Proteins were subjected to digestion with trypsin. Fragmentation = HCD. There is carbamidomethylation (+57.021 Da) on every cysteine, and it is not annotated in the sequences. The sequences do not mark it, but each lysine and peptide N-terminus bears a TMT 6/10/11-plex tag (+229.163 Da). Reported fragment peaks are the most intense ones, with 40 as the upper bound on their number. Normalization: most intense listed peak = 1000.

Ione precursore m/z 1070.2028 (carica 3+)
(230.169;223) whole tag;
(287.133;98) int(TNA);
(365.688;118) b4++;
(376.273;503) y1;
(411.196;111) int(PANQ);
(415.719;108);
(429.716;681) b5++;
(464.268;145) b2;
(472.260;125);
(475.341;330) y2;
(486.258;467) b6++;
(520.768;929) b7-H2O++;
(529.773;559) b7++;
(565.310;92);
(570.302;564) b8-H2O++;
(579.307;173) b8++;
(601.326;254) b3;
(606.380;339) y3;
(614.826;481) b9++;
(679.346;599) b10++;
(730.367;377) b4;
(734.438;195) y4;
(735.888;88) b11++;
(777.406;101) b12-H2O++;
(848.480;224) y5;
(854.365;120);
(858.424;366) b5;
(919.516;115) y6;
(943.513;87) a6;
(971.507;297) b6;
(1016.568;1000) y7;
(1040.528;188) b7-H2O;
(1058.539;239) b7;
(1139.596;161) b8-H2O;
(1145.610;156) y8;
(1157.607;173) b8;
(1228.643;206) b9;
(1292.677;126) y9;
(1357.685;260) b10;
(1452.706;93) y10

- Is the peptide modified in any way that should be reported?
  None to report.

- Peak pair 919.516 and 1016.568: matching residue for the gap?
  The gap comes to 97.052. The residue that fits is proline (P), residue mass 97.053.

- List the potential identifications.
  AYHEQLSVAEITNACFEPANQMVK - confident, 99%

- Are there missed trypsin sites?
  Zero.

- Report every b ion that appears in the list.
  b2, b3, b4, b5, b6, b7, b8, b9, b10 and b11.